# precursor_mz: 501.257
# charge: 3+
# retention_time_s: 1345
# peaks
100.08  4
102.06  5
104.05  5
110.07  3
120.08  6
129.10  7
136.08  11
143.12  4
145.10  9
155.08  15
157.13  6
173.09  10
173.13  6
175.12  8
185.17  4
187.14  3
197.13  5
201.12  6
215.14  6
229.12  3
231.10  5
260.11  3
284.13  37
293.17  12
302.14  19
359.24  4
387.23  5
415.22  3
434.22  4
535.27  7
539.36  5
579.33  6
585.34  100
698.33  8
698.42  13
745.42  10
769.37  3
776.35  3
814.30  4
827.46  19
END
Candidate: SIGHIAPQYTMQR 0.99
Monoisotopic mass: 1500.7507 Da; Share of listed intensity explained: 16%; Bond coverage: 6 of 12
Identified fragments:
| m/z | ion |
|---|---|
| 104.05 | imm(M) |
| 110.07 | imm(H) |
| 136.08 | imm(Y) |
| 173.13 | a2+ |
| 175.12 | y1+ |
| 201.12 | b2+ |
| 434.22 | y3+ |
| 535.27 | y4+ |
| 579.33 | b6+ |
| 698.33 | y5+ |

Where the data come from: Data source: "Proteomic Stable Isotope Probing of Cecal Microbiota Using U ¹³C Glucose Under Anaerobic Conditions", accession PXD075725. Proteomic stable isotope probing was used to identify active members of mouse cecal microbiota that assimilate carbon from glucose. Cecal microbiota were incubated anaerobically in deoxygenated M9 medium with 100% U-13C glucose, and proteins were analysed by metaproteomics to measure 13C incorporation. Sample conditions: organism: mouse cecal microbiota; treatment: 100% U-13C glucose labelling; medium: deoxygenated M9 medium with 0.3 g/L sodium thioglycolate; setting: anaerobic incubation. Proteins were cut into peptides with trypsin. Measured on Orbitrap Fusion Lumos (HCD).